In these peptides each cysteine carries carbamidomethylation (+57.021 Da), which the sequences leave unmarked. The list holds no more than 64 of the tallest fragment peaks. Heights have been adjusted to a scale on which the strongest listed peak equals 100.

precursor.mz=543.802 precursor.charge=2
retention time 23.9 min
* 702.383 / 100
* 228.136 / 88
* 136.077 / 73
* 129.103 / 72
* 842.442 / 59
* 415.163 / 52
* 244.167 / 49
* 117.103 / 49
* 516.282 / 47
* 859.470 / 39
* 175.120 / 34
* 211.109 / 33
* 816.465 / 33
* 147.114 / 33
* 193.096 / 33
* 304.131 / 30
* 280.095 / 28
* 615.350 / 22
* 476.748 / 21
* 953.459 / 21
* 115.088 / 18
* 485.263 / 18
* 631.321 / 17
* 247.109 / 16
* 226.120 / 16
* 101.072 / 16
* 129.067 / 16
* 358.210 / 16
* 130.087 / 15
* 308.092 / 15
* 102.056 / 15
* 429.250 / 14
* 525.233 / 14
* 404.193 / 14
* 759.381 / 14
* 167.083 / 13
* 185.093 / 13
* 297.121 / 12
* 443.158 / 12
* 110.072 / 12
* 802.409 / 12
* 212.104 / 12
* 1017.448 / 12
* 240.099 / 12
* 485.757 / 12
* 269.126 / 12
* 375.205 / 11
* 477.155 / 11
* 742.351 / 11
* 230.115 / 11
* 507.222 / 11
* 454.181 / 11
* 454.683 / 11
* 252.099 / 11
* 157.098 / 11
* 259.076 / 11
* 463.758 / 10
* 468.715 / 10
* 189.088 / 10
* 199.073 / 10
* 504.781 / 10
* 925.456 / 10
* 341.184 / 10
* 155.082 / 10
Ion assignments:
147.114,y1
244.167,y2
358.210,y3
429.250,y4
516.282,y5
615.350,y6
702.383,y7
859.470,y8
228.136,b2
129.103,y1-H2O
130.087,y1-NH3
341.184,y3-NH3
842.442,y8-NH3
485.263,y9-H2O++
485.757,y9-NH3++
211.109,b2-NH3
101.072,imm Q
Possible identities: {"VQR[+0.9840]SVSANPK": "very strong"}
Molecular formula: C45H79N15O16
Monoisotopic mass: 1085.5829 Da
Explained intensity: 44%
Cleavages seen: 8 of 9
Precursor neutral mass: 1085.589 Da

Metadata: Sample: Homo sapiens. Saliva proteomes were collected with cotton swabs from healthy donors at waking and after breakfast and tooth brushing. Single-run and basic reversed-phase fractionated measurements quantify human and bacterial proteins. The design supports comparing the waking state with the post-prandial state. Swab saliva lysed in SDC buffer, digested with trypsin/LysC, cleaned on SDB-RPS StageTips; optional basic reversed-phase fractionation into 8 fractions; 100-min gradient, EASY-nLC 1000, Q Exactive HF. Sample details: material: saliva; clinical group: healthy; fraction: 5. Protein digestion was performed with trypsin. Peptides were fragmented with HCD.